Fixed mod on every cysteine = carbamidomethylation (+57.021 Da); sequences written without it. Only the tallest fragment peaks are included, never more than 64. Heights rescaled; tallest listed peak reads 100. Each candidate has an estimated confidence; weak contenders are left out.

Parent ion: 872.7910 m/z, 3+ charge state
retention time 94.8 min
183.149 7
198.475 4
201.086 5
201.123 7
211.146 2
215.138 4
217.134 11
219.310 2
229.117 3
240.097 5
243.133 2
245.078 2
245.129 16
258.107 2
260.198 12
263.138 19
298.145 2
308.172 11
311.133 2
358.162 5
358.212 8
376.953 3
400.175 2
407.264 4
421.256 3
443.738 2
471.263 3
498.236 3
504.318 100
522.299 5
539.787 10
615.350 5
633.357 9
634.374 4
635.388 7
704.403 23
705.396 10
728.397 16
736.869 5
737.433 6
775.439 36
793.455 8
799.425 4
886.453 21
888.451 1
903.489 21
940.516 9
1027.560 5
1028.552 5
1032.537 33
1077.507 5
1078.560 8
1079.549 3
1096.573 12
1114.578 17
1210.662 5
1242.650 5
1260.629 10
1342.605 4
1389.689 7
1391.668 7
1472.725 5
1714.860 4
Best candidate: IGHITLTGFSSIEDLEQAAEPFIK
Confidence: 0.99
Modified residues: none; Formula: C119H186N28O38; Theoretical neutral mass: 2615.3483 Da; Protein's organism: Sordaria macrospora; Measured neutral mass: 2615.351 Da; Residues whose order the peaks leave open: I1-H3, T7-G8, D14-L15, I23-K24
Peak annotations: y4 = 504.318 | y7 = 775.439 | y9 = 1032.537 | y6 = 704.403 | y8-17 = 886.453 | y8 = 903.489 | b11 = 1114.578 | internal-PF = 245.129 | y2 = 260.198 | b11-18 = 1096.573 | internal-PF-28 = 217.134 | b3 = 308.172 | y11 = 1260.629 | b9 = 940.516 | y5 = 633.357 | b8 = 793.455 | internal-PFI = 358.212 | internal-SI = 201.123 | y12 = 1389.689 | b6 = 635.388 | y5-18 = 615.350 | internal-EQ-18 = 240.097 | internal-IED = 358.162 | y11-18 = 1242.650 | internal-AE = 201.086 | b10 = 1027.560 | b5 = 522.299 | internal-IT = 215.138 | y3 = 407.264 | b4 = 421.256 | internal-DL = 229.117 | internal-EQ = 258.107 | y8-17^2 = 443.738 | internal-ED = 245.078 | internal-IE = 243.133

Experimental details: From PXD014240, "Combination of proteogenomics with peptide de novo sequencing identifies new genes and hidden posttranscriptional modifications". The specimen is from Sordaria macrospora. For digestion, trypsin was used.